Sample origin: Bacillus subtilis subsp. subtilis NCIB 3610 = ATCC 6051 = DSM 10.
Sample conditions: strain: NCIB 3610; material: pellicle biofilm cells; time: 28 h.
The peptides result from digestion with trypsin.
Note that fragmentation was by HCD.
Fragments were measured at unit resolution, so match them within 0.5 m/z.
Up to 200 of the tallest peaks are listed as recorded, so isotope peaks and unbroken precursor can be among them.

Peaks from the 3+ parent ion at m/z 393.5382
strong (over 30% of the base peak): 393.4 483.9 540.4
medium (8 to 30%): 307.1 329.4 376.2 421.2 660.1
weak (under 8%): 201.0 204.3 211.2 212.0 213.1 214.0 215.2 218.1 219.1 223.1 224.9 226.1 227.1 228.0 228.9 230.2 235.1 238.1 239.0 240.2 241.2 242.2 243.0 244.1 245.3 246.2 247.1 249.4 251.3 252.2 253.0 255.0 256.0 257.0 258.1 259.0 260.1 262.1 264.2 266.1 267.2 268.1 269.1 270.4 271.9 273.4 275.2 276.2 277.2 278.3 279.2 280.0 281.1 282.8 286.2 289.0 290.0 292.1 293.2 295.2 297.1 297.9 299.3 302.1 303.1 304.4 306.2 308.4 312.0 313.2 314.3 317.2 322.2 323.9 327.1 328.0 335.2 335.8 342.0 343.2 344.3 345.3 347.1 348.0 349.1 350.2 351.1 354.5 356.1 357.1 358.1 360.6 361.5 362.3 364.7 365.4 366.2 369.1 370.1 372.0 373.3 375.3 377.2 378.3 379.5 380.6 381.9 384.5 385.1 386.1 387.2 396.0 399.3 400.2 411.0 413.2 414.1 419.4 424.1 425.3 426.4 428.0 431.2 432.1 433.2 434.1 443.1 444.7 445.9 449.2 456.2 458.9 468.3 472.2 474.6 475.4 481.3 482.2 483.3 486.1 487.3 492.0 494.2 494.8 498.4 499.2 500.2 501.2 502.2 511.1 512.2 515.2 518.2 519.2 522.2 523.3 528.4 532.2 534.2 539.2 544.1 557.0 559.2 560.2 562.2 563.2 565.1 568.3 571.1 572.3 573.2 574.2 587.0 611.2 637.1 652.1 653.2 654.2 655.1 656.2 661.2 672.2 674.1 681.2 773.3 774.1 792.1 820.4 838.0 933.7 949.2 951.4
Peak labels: 307.1 is y2 +C[+57.0215]K, 421.2 is y3 +N, 518.2 is y4 +P, 419.4 is y6(2+) +RY, 483.9 is y7(2+) +E, 540.4 is y8(2+) +L, 501.2 is y4-17, 502.2 is y4-17 isotope, 519.2 is y4 isotope
Hits: {"VLERYPNC[+57.0215]K": 0.99}
Formula: C51H83N15O15S
Theoretical neutral mass: 1177.5914 Da
Precursor mass error: +1.2 ppm
Protein: Sigma-w pathway protein YsdB (ysdB, P94520)
Residues: 106-114
Taxon: Bacillus subtilis
Residues the ladder does not order: R4-Y5, C8-K9